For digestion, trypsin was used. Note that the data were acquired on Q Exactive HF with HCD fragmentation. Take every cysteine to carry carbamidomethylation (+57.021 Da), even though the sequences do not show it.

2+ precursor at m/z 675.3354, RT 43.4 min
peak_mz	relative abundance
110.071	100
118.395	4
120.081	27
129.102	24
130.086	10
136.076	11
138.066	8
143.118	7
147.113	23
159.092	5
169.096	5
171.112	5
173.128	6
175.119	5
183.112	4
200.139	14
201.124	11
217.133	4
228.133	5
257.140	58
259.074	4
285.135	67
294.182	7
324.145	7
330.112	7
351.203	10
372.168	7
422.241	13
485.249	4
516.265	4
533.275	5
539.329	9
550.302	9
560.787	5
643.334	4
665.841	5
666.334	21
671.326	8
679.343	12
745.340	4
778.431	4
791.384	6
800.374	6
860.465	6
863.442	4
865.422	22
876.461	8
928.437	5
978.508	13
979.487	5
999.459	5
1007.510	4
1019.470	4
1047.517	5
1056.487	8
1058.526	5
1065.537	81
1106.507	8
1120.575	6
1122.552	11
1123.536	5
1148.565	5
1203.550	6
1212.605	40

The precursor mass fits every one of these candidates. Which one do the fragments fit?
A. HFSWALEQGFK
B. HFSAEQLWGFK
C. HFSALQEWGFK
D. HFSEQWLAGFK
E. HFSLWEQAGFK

Choice E, HFSLWEQAGFK. b and y ions with a match: 12 for A, 13 for B, 13 for C, 14 for D and 20 for E.

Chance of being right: 0.99
Marked peaks: [(110.071, "imm(H)"), (120.081, "imm(F)"), (129.102, "y1-H2O"), (130.086, "y1-NH3"), (147.113, "y1"), (159.092, "imm(W)"), (173.128, "int. SL-CO"), (183.112, "int. SL-H2O"), (201.124, "int. SL"), (257.140, "a2"), (285.135, "b2"), (294.182, "y2"), (351.203, "y3"), (372.168, "b3"), (422.241, "y4"), (485.249, "b4"), (533.275, "y9^2+"), (550.302, "y5"), (643.334, "a5"), (666.334, "parent-H2O^2+"), (671.326, "b5"), (679.343, "y6"), (800.374, "b6"), (865.422, "y7"), (928.437, "b7"), (978.508, "y8"), (999.459, "b8"), (1047.517, "y9-H2O"), (1056.487, "b9"), (1065.537, "y9"), (1203.550, "b10"), (1212.605, "y10")]